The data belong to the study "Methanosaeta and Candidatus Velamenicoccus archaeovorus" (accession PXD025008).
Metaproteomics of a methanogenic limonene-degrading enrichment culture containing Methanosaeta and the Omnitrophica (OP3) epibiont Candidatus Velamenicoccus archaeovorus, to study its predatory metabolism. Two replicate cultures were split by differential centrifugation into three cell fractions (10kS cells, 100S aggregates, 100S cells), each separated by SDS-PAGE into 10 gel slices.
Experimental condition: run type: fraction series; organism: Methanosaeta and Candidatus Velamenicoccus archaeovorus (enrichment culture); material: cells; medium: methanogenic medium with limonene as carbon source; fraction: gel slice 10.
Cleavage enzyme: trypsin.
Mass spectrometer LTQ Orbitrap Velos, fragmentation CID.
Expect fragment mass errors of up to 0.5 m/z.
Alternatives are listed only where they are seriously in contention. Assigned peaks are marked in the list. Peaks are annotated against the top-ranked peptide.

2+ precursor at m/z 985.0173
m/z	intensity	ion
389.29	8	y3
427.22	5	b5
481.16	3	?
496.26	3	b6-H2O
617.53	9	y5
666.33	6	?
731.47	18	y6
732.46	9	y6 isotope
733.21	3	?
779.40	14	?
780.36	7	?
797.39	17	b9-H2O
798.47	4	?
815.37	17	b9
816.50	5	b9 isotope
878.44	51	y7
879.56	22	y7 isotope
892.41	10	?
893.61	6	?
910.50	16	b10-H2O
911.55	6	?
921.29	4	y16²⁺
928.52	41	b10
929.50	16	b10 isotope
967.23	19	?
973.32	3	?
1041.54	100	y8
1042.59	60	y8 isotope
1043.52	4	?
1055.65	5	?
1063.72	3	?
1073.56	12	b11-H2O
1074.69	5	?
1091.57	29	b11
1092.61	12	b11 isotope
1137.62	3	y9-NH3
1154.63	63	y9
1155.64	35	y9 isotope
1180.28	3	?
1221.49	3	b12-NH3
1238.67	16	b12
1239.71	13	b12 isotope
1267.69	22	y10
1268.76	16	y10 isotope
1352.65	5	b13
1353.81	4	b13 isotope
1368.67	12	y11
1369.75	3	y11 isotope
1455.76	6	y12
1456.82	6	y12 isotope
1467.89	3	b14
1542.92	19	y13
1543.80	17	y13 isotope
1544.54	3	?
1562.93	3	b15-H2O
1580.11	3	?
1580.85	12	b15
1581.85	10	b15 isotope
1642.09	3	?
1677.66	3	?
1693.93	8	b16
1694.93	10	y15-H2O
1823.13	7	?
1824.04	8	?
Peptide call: GAQAVSSTLLYFNDIIEK, 99%
Mass error: -0.2 ppm
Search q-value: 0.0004
Observed mass: 1968.020 Da